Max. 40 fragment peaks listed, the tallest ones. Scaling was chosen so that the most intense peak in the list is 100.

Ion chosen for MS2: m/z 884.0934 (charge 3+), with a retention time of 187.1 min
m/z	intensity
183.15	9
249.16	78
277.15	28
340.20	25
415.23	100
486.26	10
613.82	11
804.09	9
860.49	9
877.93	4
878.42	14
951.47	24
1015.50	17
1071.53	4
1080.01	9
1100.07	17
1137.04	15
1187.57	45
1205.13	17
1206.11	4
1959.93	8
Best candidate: YLTNEQFDQWVRPENMLAPGGKG
Estimated confidence: 90%
Modified residues: none
Calculated mass: 2649.2646 Da
Bond coverage: 9 of 22
Protein's organism: Pseudomonas putida
Observed mass: 2649.258 Da
Order taken from the database: Y1-L2, D8-V11, R12-L17, P19-G23
Fragment matches: 415.23 = y5, 486.26 = y6, 613.82 = y12²⁺, 877.93 = y16²⁺, 951.47 = y17²⁺, 1015.50 = y18²⁺, 1080.01 = y19²⁺, 1137.04 = y20²⁺, 1187.57 = y21²⁺, 277.15 = b2, 249.16 = a2, 878.42 = precursor-NH3³⁺, 340.20 = int PGGK

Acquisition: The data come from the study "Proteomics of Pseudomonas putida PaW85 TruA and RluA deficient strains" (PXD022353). The sample is from Pseudomonas putida KT2440. Conditions of this sample: strain: PaW85 (KT2440 isogenic); material: whole cells; genotype: rluA deletion; medium: M9 glucose + casamino acids; time: mid-log phase. Proteolytic enzyme: trypsin. The mass spectrometer used for acquisition was LTQ Orbitrap XL.